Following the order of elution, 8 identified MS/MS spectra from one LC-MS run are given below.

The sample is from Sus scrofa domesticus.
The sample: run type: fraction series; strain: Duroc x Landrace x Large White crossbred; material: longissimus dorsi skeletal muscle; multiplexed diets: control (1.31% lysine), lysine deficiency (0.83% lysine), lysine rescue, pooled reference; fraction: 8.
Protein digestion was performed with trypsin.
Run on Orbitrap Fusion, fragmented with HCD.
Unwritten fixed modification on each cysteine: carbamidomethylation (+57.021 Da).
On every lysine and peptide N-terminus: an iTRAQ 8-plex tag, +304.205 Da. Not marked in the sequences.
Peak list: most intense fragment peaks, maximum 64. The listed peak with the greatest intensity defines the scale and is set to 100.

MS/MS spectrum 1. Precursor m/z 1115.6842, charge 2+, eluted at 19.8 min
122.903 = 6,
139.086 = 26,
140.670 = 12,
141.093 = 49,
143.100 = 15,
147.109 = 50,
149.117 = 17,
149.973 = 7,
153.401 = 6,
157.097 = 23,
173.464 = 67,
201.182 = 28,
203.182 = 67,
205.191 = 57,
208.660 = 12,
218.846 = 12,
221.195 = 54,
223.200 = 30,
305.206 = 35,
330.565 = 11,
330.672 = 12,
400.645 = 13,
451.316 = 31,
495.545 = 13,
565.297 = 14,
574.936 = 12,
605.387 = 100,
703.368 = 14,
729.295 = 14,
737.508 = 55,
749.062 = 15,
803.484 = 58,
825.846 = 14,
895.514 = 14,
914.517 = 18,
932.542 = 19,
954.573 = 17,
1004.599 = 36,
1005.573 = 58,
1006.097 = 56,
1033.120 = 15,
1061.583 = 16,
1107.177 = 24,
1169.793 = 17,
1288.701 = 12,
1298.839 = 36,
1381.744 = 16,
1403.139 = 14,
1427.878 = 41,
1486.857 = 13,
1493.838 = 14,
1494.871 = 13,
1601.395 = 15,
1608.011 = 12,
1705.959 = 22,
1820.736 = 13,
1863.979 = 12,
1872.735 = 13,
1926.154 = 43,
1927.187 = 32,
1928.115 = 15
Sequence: KKEEPTPGK - 0.98
Modified residues: only the fixed ones
Calculated monoisotopic mass: 2229.3767 Da
Precursor mass error: -10.3 ppm
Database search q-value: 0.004
Measured neutral mass: 2229.354 Da
Explained peaks: 451.316 y1; 605.387 y3; 803.484 y5; 932.542 y6; 1061.583 y7; 1493.838 y8; 737.508 b1; 1169.793 b2; 1298.839 b3; 1427.878 b4; 914.517 y6-H2O; 1608.011 b6-H2O; 1107.177 p-NH3++

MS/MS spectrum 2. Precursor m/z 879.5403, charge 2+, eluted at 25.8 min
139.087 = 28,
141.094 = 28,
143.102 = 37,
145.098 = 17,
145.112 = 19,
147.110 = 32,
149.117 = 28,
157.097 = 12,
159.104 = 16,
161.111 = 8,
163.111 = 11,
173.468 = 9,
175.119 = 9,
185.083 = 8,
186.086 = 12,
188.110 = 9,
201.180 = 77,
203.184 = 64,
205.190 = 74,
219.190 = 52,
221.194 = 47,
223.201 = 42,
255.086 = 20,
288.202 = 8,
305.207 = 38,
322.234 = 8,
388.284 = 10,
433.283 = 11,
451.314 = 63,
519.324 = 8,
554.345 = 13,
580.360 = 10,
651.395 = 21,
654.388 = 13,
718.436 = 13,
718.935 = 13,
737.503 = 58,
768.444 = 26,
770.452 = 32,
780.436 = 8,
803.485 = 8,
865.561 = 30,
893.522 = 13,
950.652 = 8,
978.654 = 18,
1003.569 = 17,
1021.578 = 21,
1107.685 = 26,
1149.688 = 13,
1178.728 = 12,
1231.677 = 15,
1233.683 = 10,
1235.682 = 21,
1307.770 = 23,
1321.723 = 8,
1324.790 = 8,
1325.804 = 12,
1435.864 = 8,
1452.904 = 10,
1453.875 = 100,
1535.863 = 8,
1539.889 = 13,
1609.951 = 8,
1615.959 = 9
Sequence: KQLEAEK - 0.99
Modified residues: only the fixed ones
Calculated monoisotopic mass: 1757.0815 Da
Precursor mass error: -8.8 ppm
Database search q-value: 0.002
Measured neutral mass: 1757.066 Da
Explained peaks: 451.314 y1; 580.360 y2; 651.395 y3; 780.436 y4; 893.522 y5; 1021.578 y6; 737.503 b1; 865.561 b2; 978.654 b3; 1107.685 b4; 554.345 b4++; 1178.728 b5; 1307.770 b6; 654.388 b6++; 1003.569 y6-H2O; 950.652 a3

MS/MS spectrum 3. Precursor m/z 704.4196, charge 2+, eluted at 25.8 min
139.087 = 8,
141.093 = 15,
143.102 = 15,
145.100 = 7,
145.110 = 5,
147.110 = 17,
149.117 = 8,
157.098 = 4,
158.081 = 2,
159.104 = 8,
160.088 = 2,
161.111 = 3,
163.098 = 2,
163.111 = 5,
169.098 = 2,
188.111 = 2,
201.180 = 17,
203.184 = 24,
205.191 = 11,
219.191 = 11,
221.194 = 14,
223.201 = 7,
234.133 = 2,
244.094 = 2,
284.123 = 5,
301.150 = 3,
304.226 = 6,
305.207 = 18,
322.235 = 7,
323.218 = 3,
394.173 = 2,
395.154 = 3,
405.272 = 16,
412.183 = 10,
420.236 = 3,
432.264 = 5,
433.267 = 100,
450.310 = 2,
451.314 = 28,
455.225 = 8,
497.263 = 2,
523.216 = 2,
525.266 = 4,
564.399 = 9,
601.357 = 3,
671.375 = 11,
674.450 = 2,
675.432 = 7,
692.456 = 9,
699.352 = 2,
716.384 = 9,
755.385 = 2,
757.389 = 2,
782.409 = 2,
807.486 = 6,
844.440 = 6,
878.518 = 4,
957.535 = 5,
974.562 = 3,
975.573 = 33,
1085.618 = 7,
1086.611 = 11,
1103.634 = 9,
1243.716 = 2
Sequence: QPADQLK - 0.99
Modified residues: only the fixed ones
Calculated monoisotopic mass: 1406.8343 Da
Precursor mass error: -6.8 ppm
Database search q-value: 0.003
Measured neutral mass: 1406.825 Da
Explained peaks: 451.314 y1; 564.399 y2; 692.456 y3; 807.486 y4; 878.518 y5; 975.573 y6; 433.267 b1; 601.357 b3; 716.384 b4; 844.440 b5; 674.450 y3-H2O; 675.432 y3-NH3; 699.352 b4-NH3; 405.272 a1; 169.098 internal PA; 244.094 internal DQ; 284.123 internal PAD; 412.183 internal PADQ; 525.266 internal PADQL

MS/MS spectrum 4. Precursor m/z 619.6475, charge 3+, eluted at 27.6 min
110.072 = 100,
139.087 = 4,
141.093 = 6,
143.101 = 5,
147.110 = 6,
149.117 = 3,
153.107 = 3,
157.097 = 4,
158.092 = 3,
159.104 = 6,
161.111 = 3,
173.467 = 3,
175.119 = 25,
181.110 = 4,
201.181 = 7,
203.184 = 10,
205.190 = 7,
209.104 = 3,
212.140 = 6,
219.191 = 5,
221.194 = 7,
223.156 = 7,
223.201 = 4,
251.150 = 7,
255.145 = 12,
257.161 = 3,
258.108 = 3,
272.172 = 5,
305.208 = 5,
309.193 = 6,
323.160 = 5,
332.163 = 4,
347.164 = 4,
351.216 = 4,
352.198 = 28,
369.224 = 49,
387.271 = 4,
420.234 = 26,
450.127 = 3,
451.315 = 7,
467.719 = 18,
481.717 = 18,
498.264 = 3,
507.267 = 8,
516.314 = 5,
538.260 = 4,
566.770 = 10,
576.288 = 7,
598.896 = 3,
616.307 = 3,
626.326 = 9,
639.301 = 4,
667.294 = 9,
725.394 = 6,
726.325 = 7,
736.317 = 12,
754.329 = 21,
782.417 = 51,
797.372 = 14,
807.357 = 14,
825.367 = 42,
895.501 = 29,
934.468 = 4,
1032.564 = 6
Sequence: DSCSAHLGVQEPPR - 0.99
Modified residues: only the fixed ones
Calculated monoisotopic mass: 1855.9153 Da
Precursor mass error: +2.9 ppm
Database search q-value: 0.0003
Measured neutral mass: 1855.921 Da
Explained peaks: 175.119 y1; 272.172 y2; 369.224 y3; 498.264 y4; 626.326 y5; 725.394 y6; 782.417 y7; 895.501 y8; 1032.564 y9; 420.234 b1; 507.267 b2; 667.294 b3; 754.329 b4; 825.367 b5; 481.717 b6++; 538.260 b7++; 566.770 b8++; 616.307 b9++; 158.092 y1-NH3; 255.145 y2-NH3; 351.216 y3-H2O; 352.198 y3-NH3; 736.317 b4-H2O; 807.357 b5-H2O; 639.301 a3; 797.372 a5; 157.097 internal GV; 181.110 internal AH-CO; 209.104 internal AH; 223.156 internal HL-CO; 251.150 internal HL; 258.108 internal QE; 110.072 imm H

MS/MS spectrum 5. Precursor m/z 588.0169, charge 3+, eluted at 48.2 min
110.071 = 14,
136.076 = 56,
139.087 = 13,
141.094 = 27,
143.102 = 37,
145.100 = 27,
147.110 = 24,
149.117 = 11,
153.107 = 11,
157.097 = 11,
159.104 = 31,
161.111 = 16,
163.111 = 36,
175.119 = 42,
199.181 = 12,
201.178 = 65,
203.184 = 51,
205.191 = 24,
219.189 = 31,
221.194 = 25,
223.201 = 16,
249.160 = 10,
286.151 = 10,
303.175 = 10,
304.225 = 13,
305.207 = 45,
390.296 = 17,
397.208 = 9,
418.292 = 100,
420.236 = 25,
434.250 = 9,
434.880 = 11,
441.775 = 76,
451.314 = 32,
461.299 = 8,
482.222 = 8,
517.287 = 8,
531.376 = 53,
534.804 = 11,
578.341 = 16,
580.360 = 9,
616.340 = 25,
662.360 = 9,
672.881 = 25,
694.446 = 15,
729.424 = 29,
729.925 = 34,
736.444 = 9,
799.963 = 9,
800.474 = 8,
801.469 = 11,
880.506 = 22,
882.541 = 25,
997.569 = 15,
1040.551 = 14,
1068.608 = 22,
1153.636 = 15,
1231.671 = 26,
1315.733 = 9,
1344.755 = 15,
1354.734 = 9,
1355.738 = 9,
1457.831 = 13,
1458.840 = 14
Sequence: ILYADFKQR - 0.99
Modified residues: only the fixed ones
Calculated monoisotopic mass: 1761.0399 Da
Precursor mass error: -6.2 ppm
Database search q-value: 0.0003
Measured neutral mass: 1761.029 Da
Explained peaks: 175.119 y1; 303.175 y2; 882.541 y4; 441.775 y4++; 997.569 y5; 1068.608 y6; 534.804 y6++; 1231.671 y7; 616.340 y7++; 1344.755 y8; 672.881 y8++; 418.292 b1; 531.376 b2; 694.446 b3; 880.506 b5; 286.151 y2-NH3; 390.296 a1; 136.076 imm Y

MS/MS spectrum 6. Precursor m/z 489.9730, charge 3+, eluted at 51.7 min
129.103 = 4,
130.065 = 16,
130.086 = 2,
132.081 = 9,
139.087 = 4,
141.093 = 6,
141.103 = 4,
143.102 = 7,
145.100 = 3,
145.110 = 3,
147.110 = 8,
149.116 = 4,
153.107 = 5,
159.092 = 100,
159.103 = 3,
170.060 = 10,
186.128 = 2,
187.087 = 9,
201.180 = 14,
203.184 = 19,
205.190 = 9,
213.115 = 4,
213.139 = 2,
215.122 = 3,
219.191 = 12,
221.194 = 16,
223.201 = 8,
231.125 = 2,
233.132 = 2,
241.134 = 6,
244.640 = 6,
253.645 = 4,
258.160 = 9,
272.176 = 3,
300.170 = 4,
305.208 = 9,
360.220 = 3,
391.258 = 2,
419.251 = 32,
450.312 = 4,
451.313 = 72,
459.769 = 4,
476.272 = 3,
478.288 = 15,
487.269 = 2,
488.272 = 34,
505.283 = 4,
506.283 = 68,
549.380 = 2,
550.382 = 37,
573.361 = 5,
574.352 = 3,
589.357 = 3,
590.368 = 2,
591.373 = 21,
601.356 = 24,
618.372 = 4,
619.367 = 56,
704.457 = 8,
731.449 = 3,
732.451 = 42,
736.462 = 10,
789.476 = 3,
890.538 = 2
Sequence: NSLLWVK - 0.98
Modified residues: only the fixed ones
Calculated monoisotopic mass: 1466.9071 Da
Precursor mass error: -6.7 ppm
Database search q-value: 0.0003
Measured neutral mass: 1466.897 Da
Explained peaks: 451.313 y1; 550.382 y2; 736.462 y3; 419.251 b1; 506.283 b2; 619.367 b3; 732.451 b4; 360.220 y3-NH3++; 488.272 b2-H2O; 601.356 b3-H2O; 391.258 a1; 478.288 a2; 591.373 a3; 704.457 a4; 300.170 internal LW; 159.092 imm W; 305.208 tag ion

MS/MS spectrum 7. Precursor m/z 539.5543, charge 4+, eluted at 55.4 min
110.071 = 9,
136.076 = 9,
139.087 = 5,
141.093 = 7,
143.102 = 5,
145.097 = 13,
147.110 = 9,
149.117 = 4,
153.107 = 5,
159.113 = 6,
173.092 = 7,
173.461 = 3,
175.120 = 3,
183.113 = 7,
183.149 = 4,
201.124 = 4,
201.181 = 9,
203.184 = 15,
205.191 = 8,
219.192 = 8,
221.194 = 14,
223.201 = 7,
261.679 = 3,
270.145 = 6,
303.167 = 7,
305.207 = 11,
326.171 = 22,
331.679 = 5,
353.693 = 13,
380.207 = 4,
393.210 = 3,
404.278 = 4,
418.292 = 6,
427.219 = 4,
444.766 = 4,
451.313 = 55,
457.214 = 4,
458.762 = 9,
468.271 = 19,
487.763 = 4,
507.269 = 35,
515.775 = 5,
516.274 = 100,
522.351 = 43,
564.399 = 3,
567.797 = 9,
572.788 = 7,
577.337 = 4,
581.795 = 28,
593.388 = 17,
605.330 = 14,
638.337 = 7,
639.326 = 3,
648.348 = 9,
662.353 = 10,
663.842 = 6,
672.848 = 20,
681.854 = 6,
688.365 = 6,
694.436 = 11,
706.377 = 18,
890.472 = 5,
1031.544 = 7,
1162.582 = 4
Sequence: YHTPLDMLSVTAAK - 0.99
Modified residues: only the fixed ones
Calculated monoisotopic mass: 2154.1968 Da
Precursor mass error: -4.0 ppm
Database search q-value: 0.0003
Measured neutral mass: 2154.188 Da
Explained peaks: 451.313 y1; 522.351 y2; 261.679 y2++; 593.388 y3; 694.436 y4; 468.271 b1; 605.330 b2; 303.167 b2++; 706.377 b3; 353.693 b3++; 458.762 b5++; 1031.544 b6; 516.274 b6++; 1162.582 b7; 581.795 b7++; 638.337 b8++; 681.854 b9++; 688.365 b3-H2O; 393.210 b4-H2O++; 507.269 b6-H2O++; 572.788 b7-H2O++; 672.848 b9-H2O++; 577.337 a2; 145.097 internal TA-CO; 173.092 internal TA; 183.113 internal LS-H2O; 201.124 internal LS; 326.171 internal PLD; 427.219 internal TPLD; 110.071 imm H; 136.076 imm Y

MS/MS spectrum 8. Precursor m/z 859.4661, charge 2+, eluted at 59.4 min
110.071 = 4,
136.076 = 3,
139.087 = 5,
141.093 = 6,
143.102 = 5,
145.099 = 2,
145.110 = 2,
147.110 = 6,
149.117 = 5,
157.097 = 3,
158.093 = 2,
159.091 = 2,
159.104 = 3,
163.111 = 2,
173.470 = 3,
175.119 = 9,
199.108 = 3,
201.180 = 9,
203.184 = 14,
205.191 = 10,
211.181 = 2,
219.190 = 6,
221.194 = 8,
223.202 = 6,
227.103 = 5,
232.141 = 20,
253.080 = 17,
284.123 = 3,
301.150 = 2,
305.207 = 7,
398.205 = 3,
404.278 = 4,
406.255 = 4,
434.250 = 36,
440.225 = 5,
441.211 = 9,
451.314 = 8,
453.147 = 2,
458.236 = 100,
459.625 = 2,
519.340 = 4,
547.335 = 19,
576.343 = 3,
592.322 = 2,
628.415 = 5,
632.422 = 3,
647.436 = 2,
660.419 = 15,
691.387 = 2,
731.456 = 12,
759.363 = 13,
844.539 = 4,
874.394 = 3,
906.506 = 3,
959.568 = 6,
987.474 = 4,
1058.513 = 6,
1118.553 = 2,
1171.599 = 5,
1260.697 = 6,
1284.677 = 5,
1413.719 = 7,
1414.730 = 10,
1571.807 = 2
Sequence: ELLALDSVDPEGR - 0.99
Modified residues: only the fixed ones
Calculated monoisotopic mass: 1716.9201 Da
Precursor mass error: -1.4 ppm
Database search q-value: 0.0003
Measured neutral mass: 1716.918 Da
Explained peaks: 175.119 y1; 232.141 y2; 458.236 y4; 759.363 y7; 874.394 y8; 987.474 y9; 1058.513 y10; 1171.599 y11; 1284.677 y12; 434.250 b1; 547.335 b2; 660.419 b3; 731.456 b4; 844.539 b5; 959.568 b6; 1260.697 b9; 158.093 y1-NH3; 440.225 y4-H2O; 441.211 y4-NH3; 406.255 a1; 519.340 a2; 632.422 a3; 199.108 internal PE-CO; 227.103 internal PE; 284.123 internal PEG